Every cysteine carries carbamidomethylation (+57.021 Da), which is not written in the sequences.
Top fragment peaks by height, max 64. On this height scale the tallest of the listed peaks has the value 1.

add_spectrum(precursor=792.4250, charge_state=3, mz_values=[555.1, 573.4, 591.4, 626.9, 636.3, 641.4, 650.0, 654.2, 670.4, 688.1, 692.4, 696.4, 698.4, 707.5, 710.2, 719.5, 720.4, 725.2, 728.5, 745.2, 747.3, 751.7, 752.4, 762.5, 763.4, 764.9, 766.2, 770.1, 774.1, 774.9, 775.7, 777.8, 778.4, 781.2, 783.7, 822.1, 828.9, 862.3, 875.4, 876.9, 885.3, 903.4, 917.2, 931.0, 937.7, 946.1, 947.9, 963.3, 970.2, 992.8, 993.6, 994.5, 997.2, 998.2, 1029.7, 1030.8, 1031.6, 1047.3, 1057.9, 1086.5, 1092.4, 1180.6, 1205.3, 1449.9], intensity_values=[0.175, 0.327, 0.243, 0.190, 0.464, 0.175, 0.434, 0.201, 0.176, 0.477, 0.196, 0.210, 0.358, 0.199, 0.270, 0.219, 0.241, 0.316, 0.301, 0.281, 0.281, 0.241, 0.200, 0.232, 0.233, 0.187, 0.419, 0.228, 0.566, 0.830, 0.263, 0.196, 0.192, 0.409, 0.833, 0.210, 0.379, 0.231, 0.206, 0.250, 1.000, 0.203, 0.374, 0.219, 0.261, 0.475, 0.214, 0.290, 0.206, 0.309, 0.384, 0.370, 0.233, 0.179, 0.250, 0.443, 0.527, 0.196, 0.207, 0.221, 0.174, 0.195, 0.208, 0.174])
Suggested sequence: GLIVSHLSNGVLEEHALSSEGVK, fairly high
Modifications: none; Chemical formula: C103H171N29O35; Monoisotopic mass: 2374.2492 Da; Precursor mass error: +1.7 ppm; Intensity explained: 19%; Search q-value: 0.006; Source protein: Phosphoglycerate mutase (KP509_33G030600, A0A8T2QPC8); Residues the ladder does not order: G1-I3, H6-L7, S8-V11, L12-E14, H15-A16, L17-K23
Annotated peaks:
- y7+, 719.5
- y12++, 650.0
- y18+++, 636.3
- y19++, 997.2
- y20+++, 698.4
- b7+, 720.4
- b14++, 725.2
- b16++ or y16++, 828.9
- y17++ or b17++, 885.3

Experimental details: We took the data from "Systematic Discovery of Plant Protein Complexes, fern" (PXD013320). The sample analysed here came from Ceratopteris richardii. The sample: run type: fraction series; material: frond extract; extract: native extract, size exclusion chromatography. Proteins were cut into peptides with trypsin. MS/MS acquired on Orbitrap Fusion. Fragments were measured at unit resolution, so match them within 0.5 m/z.